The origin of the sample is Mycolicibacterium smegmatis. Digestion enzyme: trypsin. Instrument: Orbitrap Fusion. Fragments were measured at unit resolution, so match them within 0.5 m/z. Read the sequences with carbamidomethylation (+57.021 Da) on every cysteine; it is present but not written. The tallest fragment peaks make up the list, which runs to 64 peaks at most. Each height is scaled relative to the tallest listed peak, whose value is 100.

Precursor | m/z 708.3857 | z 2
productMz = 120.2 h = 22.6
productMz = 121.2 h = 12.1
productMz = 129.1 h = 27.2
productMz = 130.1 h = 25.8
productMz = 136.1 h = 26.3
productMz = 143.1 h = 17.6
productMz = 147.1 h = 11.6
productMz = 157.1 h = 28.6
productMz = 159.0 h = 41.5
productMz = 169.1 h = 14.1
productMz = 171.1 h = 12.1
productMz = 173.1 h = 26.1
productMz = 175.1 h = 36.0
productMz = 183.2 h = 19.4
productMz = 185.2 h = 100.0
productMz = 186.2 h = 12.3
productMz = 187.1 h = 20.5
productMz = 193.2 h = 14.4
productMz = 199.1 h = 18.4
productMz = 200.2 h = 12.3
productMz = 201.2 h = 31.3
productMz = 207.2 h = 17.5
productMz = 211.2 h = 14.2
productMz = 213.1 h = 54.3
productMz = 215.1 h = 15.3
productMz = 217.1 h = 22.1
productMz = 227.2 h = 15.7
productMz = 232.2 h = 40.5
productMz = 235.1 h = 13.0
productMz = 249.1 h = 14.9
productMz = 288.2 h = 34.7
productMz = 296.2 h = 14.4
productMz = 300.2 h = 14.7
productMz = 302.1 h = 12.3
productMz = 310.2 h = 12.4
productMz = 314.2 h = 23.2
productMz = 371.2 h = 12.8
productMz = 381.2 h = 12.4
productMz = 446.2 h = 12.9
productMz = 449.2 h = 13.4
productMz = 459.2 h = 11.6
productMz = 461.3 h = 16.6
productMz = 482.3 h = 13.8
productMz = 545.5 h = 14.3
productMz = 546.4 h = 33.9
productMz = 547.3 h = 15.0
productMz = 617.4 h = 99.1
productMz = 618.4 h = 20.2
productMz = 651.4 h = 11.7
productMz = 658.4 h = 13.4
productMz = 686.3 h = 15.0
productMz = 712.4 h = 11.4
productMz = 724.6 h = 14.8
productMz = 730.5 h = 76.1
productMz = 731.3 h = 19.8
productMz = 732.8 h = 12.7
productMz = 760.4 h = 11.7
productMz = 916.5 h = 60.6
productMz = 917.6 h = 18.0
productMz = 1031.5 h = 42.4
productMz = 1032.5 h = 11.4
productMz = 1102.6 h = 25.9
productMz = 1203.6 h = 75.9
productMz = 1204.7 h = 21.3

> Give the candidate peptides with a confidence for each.
1) LVTADWLASNLGR (prob. 99%)

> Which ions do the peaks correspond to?
185.2 -> a2+, 617.4 -> y6+, 730.5 -> y7+, 1203.6 -> y11+, 916.5 -> y8+, 213.1 -> b2+, 1031.5 -> y9+, 159.0 -> Imm-W, 232.2 -> y2+, 175.1 -> y1+, 546.4 -> y5+, 157.1 -> y1-H2O+, 1102.6 -> y10+, 314.2 -> b3+, 1204.7 -> y11+ 13C, 618.4 -> y6+ 13C, 731.3 -> y7+ 13C, 917.6 -> y8+ 13C, 215.1 -> y2-NH3+, 686.3 -> b6+, 547.3 -> y5+ 13C, 296.2 -> b3-H2O+, 482.3 -> b5-H2O+, 459.2 -> y4+, 712.4 -> y7-H2O+, 1032.5 -> y9+ 13C